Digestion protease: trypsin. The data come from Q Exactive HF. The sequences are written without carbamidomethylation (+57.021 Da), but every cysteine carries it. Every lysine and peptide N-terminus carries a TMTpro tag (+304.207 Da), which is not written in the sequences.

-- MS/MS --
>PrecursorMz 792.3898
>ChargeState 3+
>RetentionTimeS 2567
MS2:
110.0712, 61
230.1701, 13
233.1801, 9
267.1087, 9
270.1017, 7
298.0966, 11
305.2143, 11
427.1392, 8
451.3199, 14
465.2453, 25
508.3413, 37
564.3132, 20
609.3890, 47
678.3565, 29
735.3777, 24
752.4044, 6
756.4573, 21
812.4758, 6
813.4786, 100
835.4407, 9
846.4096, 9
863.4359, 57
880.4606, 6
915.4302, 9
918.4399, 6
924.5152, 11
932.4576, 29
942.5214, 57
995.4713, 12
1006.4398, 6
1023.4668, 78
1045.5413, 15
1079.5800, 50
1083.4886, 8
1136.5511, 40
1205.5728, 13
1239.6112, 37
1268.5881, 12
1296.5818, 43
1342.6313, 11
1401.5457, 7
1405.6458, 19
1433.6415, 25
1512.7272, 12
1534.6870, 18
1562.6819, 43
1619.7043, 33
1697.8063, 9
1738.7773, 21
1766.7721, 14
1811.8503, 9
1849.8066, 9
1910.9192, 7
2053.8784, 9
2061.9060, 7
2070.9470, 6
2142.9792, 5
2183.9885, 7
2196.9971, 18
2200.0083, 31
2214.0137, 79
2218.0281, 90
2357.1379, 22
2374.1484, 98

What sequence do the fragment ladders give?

The neutral mass is 2374.148 Da for the 3+ precursor at m/z 792.3898.

y series, reading in from the C-terminus, initial value water plus a proton (19.018):
y1 451.3199: +432.3021 = K(+304.21)
y2 508.3413: +57.0214 = G
y3 609.3890: +101.0477 = T
y4 756.4573: +147.0683 = F
y5 813.4786: +57.0213 = G
y6 942.5214: +129.0428 = E
y7 1079.5800: +137.0586 = H
y8 1239.6112: +160.0312 = C(+57.02)
y10 1512.7272: +273.1160 = possibly C(+57.02) + L/I, or S + W (order not shown)
y12 1697.8063: +185.0791 = possibly A + N, or G + Q (order not shown)
y13 1811.8503: +114.0440 = N
y14 1910.9192: +99.0689 = V
Gap between the last y ion and the whole peptide (MH+): 464.24 = C(+57.02) with the terminal +304.21

b fragments, read from the N-terminus, starting with one proton (1.007):
b1 465.2453: +464.2380 = C(+57.02) with the terminal +304.21
b2 564.3132: +99.0679 = V
b3 678.3565: +114.0433 = N
b4 735.3777: +57.0212 = G
b5 863.4359: +128.0582 = Q
b6 1023.4668: +160.0309 = C(+57.02)
b7 1136.5511: +113.0843 = L/I
b8 1296.5818: +160.0307 = C(+57.02)
b9 1433.6415: +137.0597 = H
b10 1562.6819: +129.0404 = E
b11 1619.7043: +57.0224 = G
b12 1766.7721: +147.0678 = F
Remaining mass between the last b ion and MH+ - H2O: 590.37 = a stretch of undetermined residues

Answer: the peptide is CVNGQCICHEGFTGK, with calculated mass 2374.148 Da. The masses do not tell L from I, so that choice is not read from the ladders.

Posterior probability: 0.99
Labelled peaks: 110.0712 H immonium, 267.1087 internal HE, 270.1017 internal CH-CO, 298.0966 internal CH, 305.2143 cleaved tag, 427.1392 internal CHE, 451.3199 y1, 465.2453 b1, 508.3413 y2, 564.3132 b2, 609.3890 y3, 678.3565 b3, 735.3777 b4, 756.4573 y4, 813.4786 y5, 835.4407 a5, 846.4096 b5-NH3, 863.4359 b5, 924.5152 y6-H2O, 942.5214 y6, 995.4713 a6, 1006.4398 b6-NH3, 1023.4668 b6, 1079.5800 y7, 1136.5511 b7, 1239.6112 y8, 1268.5881 a8, 1296.5818 b8, 1405.6458 a9, 1433.6415 b9, 1512.7272 y10, 1534.6870 a10, 1562.6819 b10, 1619.7043 b11, 1697.8063 y12, 1738.7773 a12, 1766.7721 b12, 1811.8503 y13, 1849.8066 b13-H2O, 1910.9192 y14